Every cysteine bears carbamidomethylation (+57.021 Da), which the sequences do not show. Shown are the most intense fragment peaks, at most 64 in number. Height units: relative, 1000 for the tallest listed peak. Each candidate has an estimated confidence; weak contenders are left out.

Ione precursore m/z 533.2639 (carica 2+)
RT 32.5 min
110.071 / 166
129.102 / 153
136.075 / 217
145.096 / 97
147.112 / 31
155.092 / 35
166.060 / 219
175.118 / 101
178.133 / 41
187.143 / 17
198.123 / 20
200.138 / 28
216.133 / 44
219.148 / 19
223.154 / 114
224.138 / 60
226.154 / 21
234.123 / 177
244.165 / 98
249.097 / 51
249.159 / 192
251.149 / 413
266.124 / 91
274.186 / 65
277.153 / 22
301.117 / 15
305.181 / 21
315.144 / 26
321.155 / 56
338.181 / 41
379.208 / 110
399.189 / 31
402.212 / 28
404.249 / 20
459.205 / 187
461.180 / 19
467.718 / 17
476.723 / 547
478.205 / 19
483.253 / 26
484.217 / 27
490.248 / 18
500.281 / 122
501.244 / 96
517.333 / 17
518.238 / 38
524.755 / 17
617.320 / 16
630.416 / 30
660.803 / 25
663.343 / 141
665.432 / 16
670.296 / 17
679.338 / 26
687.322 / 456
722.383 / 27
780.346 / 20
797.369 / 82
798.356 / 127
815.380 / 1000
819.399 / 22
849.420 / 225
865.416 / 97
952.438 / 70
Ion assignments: 815.380 y(5); 476.723 y(6) 2+; 687.322 y(4); 251.149 b(2); 136.075 immonium Y; 110.071 immonium H; 798.356 y(5)-NH3; 223.154 a(2); 379.208 b(3); 175.118 y(1); 501.244 y(3); 266.124 HQ internal; 952.438 y(6); 321.155 y(2)-NH3; 338.181 y(2); 484.217 y(3)-NH3; 315.144 QW internal; 478.205 QWY internal; 524.755 p-NH3 2+; 670.296 y(4)-NH3
Candidate sequences: {"IHQWYYR": "99%"}
Modifications: none | Matched intensity: 58% | Precursor neutral mass: 1064.513 Da

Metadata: Digestion was done with trypsin. Precursors were fragmented using HCD; instrument: Orbitrap Fusion Lumos.